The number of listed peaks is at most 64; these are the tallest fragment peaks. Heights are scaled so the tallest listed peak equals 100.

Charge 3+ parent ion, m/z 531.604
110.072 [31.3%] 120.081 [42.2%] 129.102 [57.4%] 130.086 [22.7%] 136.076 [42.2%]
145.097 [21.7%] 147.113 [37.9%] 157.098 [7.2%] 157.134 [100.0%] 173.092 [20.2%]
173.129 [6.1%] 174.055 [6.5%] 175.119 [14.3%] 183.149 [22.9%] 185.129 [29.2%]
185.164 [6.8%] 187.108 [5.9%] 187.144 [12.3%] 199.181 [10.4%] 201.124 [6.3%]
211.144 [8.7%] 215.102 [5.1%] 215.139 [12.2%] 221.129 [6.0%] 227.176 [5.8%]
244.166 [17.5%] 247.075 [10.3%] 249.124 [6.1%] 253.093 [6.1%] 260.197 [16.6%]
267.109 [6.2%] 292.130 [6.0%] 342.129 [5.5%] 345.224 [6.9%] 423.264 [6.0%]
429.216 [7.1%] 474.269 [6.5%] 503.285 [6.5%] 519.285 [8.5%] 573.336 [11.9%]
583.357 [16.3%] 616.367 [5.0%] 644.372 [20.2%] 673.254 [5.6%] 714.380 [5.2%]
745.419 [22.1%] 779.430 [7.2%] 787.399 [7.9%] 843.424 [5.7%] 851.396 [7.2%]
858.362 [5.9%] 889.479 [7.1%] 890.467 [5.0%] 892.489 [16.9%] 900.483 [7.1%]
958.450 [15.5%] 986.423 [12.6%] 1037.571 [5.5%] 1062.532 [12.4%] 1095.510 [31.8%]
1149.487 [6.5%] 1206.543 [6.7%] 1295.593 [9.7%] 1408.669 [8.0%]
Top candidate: ALLAEHDEYQYLK - 99%
Explained intensity: 46%
Backbone bonds with an ion: 9 of 12
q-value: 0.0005
Order not shown by the fragments: A1-L2, A4-E5, Y9-Q10
Annotation:
110.07  immonium H
129.10  y1-H2O
130.09  y1-NH3
136.08  immonium Y
147.11  y1
157.13  a2
185.13  b2
260.20  y2
423.26  y3
714.38  y5
843.42  y6
958.45  y7
1095.51  y8
1206.54  y9-H2O
1295.59  y10
1408.67  y11

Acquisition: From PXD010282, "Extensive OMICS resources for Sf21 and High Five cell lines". The study's record names Spodoptera frugiperda and Trichoplusia ni. The sample: strain: Sf21; material: cells; extract: tryptic peptides, high pH reversed-phase prefractionated; method: MaxQuant Andromeda peak list, HCD FTMS. The protein sample was treated with trypsin for digestion. Fragment m/z values are singly charged equivalents where a charge could be assigned, and as recorded otherwise.